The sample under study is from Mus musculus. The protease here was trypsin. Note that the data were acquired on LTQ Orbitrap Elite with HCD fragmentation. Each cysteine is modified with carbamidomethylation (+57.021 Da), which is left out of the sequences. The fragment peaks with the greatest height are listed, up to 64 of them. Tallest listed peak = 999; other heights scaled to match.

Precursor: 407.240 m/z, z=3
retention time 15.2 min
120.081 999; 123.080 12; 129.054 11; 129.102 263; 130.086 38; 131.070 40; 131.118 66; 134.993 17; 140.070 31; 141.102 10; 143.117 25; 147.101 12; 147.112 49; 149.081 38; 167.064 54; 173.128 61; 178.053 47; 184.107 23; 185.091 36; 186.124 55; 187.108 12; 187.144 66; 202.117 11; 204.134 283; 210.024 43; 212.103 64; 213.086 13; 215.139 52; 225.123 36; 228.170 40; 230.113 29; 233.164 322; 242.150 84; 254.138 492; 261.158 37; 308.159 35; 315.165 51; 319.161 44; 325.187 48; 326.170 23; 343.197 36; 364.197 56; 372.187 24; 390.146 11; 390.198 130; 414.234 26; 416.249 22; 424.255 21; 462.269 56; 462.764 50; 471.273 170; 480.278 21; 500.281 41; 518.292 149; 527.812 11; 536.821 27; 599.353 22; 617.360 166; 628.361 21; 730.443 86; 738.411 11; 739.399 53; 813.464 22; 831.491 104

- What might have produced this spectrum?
  FLQTIVKADGK
Confidence: 0.99

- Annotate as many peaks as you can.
  y1	147.11
y2	204.13
y3	319.16
y4	390.20
y5	518.29
y6	617.36
y7	730.44
y8	831.49
y8^2	416.25
y9^2	480.28
y10^2	536.82
b2	261.16
y1-H2O	129.10
y1-NH3	130.09
y2-H2O	186.12
y2-NH3	187.11
y5-H2O	500.28
y6-H2O	599.35
y9-H2O^2	471.27
y10-H2O^2	527.81
b3-NH3	372.19
a2	233.16
internal TI-CO	187.14
internal QT-CO	202.12
internal QT-H2O	212.10
internal TI	215.14
internal VK	228.17
internal QT	230.11
internal LQ	242.15
internal KAD	315.17
internal LQT-H2O	325.19
internal LQT	343.20
internal VKAD	414.23
F immonium	120.08

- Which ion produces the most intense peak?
  The ion F immonium gives the peak at m/z 120.081; it corresponds to the immonium ion of phenylalanine.